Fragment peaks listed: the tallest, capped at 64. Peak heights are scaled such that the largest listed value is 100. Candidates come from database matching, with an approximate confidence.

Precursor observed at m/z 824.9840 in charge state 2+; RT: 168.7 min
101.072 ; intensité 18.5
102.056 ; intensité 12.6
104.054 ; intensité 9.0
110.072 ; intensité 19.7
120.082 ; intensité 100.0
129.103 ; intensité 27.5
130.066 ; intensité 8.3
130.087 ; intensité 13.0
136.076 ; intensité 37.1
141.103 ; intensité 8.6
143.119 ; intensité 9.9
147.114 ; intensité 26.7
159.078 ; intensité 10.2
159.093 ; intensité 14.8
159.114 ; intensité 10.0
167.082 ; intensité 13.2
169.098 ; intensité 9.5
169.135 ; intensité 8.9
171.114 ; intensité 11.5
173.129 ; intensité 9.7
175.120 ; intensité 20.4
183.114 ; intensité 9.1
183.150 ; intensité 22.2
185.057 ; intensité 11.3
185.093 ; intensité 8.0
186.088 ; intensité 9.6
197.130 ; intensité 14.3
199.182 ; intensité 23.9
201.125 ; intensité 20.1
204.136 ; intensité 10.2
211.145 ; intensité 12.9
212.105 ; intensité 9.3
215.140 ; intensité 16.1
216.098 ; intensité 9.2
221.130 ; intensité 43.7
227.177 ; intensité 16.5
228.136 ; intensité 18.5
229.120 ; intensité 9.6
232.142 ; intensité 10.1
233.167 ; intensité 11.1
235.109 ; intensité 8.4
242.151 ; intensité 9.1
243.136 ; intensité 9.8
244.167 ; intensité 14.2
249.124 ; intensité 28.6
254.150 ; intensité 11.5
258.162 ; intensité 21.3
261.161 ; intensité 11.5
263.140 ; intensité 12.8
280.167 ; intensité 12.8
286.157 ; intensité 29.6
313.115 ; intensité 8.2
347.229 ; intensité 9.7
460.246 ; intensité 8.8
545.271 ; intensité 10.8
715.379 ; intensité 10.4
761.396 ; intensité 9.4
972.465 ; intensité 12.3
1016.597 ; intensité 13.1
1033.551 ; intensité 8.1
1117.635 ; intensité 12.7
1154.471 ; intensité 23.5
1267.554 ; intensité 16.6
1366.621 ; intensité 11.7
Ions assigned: {"y1": 147.114, "y3": 347.229, "y10": 1016.597, "y11": 1117.635, "b2": 249.124, "y1-H2O": 129.103, "y1-NH3": 130.087, "a2": 221.130, "internal-GLA": 242.151, "F immonium": 120.082}
Leading candidate: TFLGLTGLATDVISLK
Est. probability: 0.90
Modified residues: none
Formula: C76H129N17O23
Calculated mass: 1647.9447 Da
Precursor error: +5.3 ppm
Explained intensity: 28%
Protein: Proteasome subunit beta (PUP3, A0A1D8PRB6)
Location: 50-65
Taxon: Candida albicans
Neutral mass: 1647.953 Da

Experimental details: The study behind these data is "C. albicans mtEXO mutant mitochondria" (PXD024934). The sample was prepared from Candida albicans. Experimental condition: material: isolated mitochondria; extract: FASP trypsin digest. Protease: trypsin. Mass spectrometer LTQ Orbitrap Elite, fragmentation HCD.